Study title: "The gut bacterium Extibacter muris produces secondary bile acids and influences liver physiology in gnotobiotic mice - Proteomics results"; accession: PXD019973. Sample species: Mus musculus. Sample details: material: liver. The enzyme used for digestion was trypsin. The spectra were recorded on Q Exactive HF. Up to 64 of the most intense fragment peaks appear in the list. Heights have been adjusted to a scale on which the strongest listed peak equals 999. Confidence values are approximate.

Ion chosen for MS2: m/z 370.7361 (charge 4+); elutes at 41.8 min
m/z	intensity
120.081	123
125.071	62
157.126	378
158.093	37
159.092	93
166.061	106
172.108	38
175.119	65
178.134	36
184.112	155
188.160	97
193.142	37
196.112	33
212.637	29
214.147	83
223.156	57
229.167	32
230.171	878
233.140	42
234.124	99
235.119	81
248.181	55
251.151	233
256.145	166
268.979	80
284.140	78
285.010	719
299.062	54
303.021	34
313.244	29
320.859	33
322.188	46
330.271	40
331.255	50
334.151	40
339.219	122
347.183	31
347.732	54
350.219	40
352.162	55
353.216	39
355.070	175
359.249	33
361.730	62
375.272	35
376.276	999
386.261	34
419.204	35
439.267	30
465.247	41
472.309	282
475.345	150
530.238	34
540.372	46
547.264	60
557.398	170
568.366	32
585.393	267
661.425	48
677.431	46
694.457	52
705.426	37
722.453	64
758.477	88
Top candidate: K(+229.16)NIHPWVK(+229.16) - 0.50 or (+229.16)-KNIHPWVK(+229.16) - 0.45
Localization is not certain.
Protein's organism: Mus musculus
Peak identities (first sequence):
376.276	y1
230.171	whole tag
472.309	b2
585.393	b3
557.398	a3
475.345	y2
159.092	imm W
758.477	y4
722.453	b4
361.730	b4^2+
694.457	a4
661.425	y3
330.271	a1
353.216	b4-NH3^2+
705.426	b4-NH3
359.249	y1-NH3
568.366	b3-NH3